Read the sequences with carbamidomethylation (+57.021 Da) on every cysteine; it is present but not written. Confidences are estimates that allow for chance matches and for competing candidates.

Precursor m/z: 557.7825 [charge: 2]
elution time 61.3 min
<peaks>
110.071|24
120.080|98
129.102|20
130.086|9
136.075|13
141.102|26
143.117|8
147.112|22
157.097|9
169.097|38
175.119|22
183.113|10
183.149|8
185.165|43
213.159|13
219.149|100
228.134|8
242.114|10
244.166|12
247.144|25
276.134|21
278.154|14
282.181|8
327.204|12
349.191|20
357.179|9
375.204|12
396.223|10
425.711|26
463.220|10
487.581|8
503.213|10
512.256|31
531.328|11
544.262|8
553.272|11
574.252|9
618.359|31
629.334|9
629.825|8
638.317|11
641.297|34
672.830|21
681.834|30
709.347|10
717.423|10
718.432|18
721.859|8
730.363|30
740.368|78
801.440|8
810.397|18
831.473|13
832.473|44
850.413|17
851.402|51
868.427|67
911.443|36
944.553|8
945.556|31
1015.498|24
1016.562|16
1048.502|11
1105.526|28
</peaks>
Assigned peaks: y1 +K 147.11, y2 +M 278.15, y3 +A 349.19, y4 +Y 512.26, y5 +E 641.30, y6 +V 740.37, y7 +Q 868.43, y8 +F 1015.50, b2 +VF 247.14, b3 +Q 375.20, y1-H2O 129.10, y1-NH3 130.09, y7-H2O 850.41, y7-NH3 851.40, y7-H2O^2+ 425.71, a2 219.15, int. QV 228.13, int. FQ 276.13, int. QVE 357.18, int. VEYA 463.22, immonium F 120.08, immonium Y 136.08
ID: VFQVEYAMK (confident)
Mods: none | Molecular formula: C52H79N11O14S | Error: -2.2 ppm | Explained intensity: 50% | Organism: Homo sapiens | Measured neutral mass: 1113.550 Da

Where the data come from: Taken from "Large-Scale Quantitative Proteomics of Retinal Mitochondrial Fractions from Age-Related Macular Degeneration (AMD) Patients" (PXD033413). Sample: Homo sapiens. Sample details: material: retinal pigment epithelium, organelle-enriched fraction; clinical group: early AMD (Minnesota Grading System stage 2). Proteolysis: trypsin. The instrument used was Orbitrap Fusion Lumos.